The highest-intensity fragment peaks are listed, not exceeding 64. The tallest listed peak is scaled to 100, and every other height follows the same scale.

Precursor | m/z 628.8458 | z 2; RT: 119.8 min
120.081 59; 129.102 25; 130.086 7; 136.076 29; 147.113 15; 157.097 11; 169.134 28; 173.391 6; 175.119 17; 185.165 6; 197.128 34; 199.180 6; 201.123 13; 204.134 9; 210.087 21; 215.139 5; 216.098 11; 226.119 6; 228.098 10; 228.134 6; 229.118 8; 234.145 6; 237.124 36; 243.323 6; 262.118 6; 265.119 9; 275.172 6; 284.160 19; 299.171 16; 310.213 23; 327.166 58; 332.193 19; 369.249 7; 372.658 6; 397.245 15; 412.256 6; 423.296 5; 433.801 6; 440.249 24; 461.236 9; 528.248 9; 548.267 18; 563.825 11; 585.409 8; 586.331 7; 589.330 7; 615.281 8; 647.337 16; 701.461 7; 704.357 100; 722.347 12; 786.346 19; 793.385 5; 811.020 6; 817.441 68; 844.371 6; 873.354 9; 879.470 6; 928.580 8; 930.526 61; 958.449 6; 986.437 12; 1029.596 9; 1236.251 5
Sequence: [+43.0058]-SPVILGVSEGAGK
Posterior probability: 90%
Calculated monoisotopic mass: 1255.6772 Da | Precursor error: -0.1 ppm | Bonds covered: 12 of 12 | Measured neutral mass: 1255.677 Da | Order taken from the database: none
Peak assignments: 129.102 is y1-H2O; 130.086 is y1-NH3; 147.113 is y1; 157.097 is internal GV; 169.134 is internal PV-CO; 197.128 is internal PV; 204.134 is y2; 210.087 is b2-H2O; 228.098 is b2; 275.172 is y3; 299.171 is a3; 310.213 is internal PVI; 327.166 is b3; 332.193 is y4; 412.256 is a4; 423.296 is internal PVIL; 440.249 is b4; 461.236 is y5; 548.267 is y6; 563.825 is y12²⁺; 647.337 is y7; 704.357 is y8; 817.441 is y9; 930.526 is y10; 1029.596 is y11

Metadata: Label-free metaproteomics of stool microbes from healthy volunteers and ulcerative colitis patients, run in parallel with 16S rRNA sequencing, to find proteins differing between the groups. A subset of samples was also enriched with a biotinylated fluorophosphonate probe to profile active serine hydrolases. Conditions of this sample: organism: human gut microbiota; material: fecal microbes (stool). Enzymatic digestion was performed using trypsin. Instrument: Orbitrap Fusion; fragmentation: HCD.